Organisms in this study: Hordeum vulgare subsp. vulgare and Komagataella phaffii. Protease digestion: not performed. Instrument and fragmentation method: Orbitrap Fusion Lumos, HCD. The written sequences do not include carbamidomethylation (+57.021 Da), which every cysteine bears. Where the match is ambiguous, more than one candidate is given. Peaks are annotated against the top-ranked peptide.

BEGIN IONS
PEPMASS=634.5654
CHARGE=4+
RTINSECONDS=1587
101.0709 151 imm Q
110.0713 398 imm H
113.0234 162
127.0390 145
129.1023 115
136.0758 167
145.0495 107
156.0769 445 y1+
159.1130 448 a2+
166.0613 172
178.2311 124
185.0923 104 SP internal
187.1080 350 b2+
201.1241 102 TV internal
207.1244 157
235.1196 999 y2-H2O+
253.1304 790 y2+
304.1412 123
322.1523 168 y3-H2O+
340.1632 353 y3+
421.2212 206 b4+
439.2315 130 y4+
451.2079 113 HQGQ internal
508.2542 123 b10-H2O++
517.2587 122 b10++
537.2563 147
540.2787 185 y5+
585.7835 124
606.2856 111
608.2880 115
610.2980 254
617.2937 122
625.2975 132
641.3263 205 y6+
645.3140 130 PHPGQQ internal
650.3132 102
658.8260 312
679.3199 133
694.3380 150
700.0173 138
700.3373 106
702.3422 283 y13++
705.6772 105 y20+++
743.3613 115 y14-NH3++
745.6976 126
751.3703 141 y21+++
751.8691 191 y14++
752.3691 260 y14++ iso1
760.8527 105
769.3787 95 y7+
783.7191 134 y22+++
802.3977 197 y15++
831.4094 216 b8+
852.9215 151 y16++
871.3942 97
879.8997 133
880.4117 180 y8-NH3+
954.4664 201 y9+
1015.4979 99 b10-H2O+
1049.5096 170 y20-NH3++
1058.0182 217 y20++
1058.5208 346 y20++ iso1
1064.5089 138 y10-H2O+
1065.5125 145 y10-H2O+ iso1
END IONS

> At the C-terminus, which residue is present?
The residue is histidine (H).

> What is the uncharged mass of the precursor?
Evaluating 4 × (m/z − 1.00728) gives 2534.232 Da.

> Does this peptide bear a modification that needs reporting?
Nope.

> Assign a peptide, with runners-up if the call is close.
VSPHPGQQTTVSPHQGQQTTVSPH
Confidence: 99%

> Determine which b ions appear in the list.
b2, b4, b8 and b10.

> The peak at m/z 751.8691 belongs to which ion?
The annotation at m/z 751.8691 is y14++, which stands for the last 14 residues (VSPHQGQQTTVSPH), charge 2+.

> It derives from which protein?
D hordein (A0A8I6WKF6, Hordeum vulgare), residues 599 to 622 (shared; other genes: 2).